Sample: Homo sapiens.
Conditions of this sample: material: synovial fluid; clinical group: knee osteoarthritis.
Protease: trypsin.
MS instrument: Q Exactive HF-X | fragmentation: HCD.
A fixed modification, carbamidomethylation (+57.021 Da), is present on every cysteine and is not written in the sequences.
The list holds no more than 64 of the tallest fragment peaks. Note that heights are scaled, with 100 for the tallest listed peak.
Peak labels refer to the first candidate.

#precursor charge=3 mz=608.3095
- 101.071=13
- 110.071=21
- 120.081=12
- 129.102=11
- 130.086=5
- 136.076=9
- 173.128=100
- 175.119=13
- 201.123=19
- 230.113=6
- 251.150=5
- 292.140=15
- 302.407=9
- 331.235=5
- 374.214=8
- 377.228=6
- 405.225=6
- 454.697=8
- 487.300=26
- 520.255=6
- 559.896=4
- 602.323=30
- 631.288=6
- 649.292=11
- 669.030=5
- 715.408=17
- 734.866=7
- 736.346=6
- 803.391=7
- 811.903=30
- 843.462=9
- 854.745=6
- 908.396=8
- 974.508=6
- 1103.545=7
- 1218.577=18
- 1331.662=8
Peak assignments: 101.07 is imm(Q); 110.07 is imm(H); 173.13 is a2; 175.12 is y1; 201.12 is b2; 251.15 is HL internal; 292.14 is PGH internal; 374.21 is y3; 405.23 is PGHL internal; 487.30 is y4; 520.26 is PGHLD internal; 602.32 is y5; 649.29 is PGHLDE internal; 715.41 is y6; 734.87 is y12²⁺; 803.39 is y14-NH3²⁺; 811.90 is y14²⁺; 843.46 is y7; 974.51 is y8; 1103.55 is y9; 1218.58 is y10; 1331.66 is y11
Rank 1: TVPGHLDEMQLDIQAR
Assignment confidence: 99%
Theoretical neutral mass: 1821.9043 Da | Precursor mass error: +1.3 ppm | Matched intensity: 78% | Residues whose order the peaks leave open: T1-V2, P3-G4, Q14-A15